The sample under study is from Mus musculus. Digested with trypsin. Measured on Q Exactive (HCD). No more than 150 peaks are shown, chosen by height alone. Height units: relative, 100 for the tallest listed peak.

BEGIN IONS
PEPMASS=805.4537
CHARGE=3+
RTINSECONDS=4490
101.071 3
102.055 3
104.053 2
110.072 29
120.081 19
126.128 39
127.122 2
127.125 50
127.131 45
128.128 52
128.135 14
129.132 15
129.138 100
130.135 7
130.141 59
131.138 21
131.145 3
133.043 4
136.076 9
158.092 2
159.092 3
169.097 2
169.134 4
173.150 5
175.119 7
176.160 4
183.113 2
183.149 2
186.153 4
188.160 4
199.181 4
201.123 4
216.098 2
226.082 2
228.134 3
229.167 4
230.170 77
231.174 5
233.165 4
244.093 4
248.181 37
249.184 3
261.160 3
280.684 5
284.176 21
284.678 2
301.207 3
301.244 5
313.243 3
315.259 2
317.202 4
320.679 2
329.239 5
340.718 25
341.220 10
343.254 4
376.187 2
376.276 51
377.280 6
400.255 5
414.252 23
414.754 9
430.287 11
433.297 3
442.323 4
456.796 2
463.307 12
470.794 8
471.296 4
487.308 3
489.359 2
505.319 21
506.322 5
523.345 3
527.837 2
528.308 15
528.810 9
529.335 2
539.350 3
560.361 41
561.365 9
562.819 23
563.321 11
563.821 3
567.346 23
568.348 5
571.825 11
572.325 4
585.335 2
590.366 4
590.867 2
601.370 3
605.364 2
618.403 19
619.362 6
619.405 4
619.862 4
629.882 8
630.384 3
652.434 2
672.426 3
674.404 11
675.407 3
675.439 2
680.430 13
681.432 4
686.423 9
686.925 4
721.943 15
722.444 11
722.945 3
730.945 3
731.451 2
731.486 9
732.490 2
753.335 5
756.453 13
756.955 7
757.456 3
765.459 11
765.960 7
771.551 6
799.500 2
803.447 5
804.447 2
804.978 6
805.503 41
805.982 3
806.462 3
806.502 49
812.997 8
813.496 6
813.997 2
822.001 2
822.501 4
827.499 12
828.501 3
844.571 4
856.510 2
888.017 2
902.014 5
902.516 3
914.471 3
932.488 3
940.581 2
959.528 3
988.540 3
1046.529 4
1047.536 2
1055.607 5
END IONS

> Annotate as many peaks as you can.
102.06 [imm(E)], 110.07 [imm(H)], 120.08 [imm(F)], 126.13 [reporter], 127.12 [reporter], 127.13 [reporter], 127.13 [reporter], 128.13 [reporter], 128.14 [reporter], 129.13 [reporter], 129.14 [reporter], 130.14 [reporter], 130.14 [reporter], 131.14 [reporter], 131.15 [reporter], 183.11 [internal-SL-H2O], 201.12 [internal-SL], 216.10 [internal-NE-CO], 226.08 [internal-NE-H2O], 228.13 [internal-LN], 230.17 [intact tag], 231.17 [intact tag iso1], 233.17 [internal-LF-CO], 244.09 [internal-NE], 261.16 [internal-LF], 280.68 [y3++], 284.18 [b3++], 284.68 [b3++ iso1], 317.20 [b1], 340.72 [b4++], 341.22 [internal-LLN], 376.19 [internal-FID], 376.28 [y1], 377.28 [y1 iso1], 414.25 [b5++], 414.75 [b5++ iso1], 430.29 [b2], 463.31 [y2], 470.79 [b6++], 471.30 [b6++ iso1], 528.31 [b7++], 528.81 [b7++ iso1], 539.35 [a3], 560.36 [y3], 561.37 [y3 iso1], 562.82 [b8-H2O++], 563.32 [b8-H2O++ iso1], 563.82 [b8-H2O++ iso2], 567.35 [b3], 568.35 [b3 iso1], 571.83 [b8++], 572.33 [b8++ iso1], 619.36 [b9-H2O++], 619.86 [b9-H2O++ iso1], 652.43 [a4], 674.40 [y4], 675.41 [y4 iso1], 680.43 [b4], 681.43 [b4 iso1], 799.50 [a5], 803.45 [y5], 804.45 [y5 iso1], 827.50 [b5], 828.50 [b5 iso1], 914.47 [y6-H2O], 932.49 [y6], 940.58 [b6], 1046.53 [y7], 1047.54 [y7 iso1], 1055.61 [b7]

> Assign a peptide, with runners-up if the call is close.
#1 (+229.16)-SIHLFIDSLLNEENPSK(+229.16) - confident, 99%

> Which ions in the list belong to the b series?
b1, b2, b3, b4, b5, b6, b7 and b8.

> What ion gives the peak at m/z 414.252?
The signal at m/z 414.252 is annotated b5++: the first 5 residues (SIHLF), charge 2+.

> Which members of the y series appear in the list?
y1, y2, y3, y4, y5, y6 and y7.